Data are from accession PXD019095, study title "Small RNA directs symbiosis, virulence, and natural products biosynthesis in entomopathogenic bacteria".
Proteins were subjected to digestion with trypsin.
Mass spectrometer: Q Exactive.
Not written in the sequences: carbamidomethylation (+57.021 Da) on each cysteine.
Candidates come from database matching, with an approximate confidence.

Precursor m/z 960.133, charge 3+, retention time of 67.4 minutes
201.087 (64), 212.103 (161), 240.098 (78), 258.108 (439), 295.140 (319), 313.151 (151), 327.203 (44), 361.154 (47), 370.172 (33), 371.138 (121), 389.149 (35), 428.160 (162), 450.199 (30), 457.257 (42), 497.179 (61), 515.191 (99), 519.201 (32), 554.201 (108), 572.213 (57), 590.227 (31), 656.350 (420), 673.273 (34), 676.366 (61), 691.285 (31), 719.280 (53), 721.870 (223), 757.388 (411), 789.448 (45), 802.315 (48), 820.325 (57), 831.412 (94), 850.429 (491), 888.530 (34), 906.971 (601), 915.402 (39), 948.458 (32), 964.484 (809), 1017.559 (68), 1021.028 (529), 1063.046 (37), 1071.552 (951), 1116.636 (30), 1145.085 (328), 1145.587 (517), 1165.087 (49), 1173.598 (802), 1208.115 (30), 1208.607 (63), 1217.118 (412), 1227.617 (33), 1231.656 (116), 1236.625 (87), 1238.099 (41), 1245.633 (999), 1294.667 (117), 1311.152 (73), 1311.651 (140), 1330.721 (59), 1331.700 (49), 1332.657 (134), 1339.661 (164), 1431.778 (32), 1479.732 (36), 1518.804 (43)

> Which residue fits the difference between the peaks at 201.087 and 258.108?
Difference 57.021, in line with glycine (G) (residue mass 57.021).

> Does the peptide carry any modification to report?
No modifications to list.

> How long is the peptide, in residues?
26 residues.

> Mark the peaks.
- b2, 201.087
- internal-NP, 212.103
- b3-H2O, 240.098
- b3, 258.108
- a4, 361.154
- b4-H2O, 371.138
- b4, 389.149
- b5-H2O, 428.160
- y4, 457.257
- b6-H2O, 515.191
- b7-H2O, 572.213
- b7, 590.227
- y11^2+, 656.350
- b8-H2O, 719.280
- y12^2+, 721.870
- y13^2+, 757.388
- b9-H2O, 820.325
- y7, 831.412
- y14^2+, 850.429
- y15^2+, 906.971
- y16^2+, 964.484
- y17^2+, 1021.028
- y18-NH3^2+, 1063.046
- y18^2+, 1071.552
- y19^2+, 1145.085
- y19^2+ isotope, 1145.587
- y20-NH3^2+, 1165.087
- y20^2+, 1173.598
- y21-H2O^2+, 1208.115
- y21-NH3^2+, 1208.607
- y21^2+, 1217.118
- y22-H2O^2+, 1236.625
- y22^2+, 1245.633
- y11-NH3, 1294.667
- y23^2+, 1311.152
- y23^2+ isotope, 1311.651
- y24^2+, 1339.661

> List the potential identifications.
EAGMGSGFTIDLWAMPVQRPYNPNAR
ID confidence: 0.99
Next best: none close

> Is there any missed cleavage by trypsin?
The peptide contains none.

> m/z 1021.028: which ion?
Peak m/z 1021.028 -> y17^2+: the last 17 residues (IDLWAMPVQRPYNPNAR), charge 2+.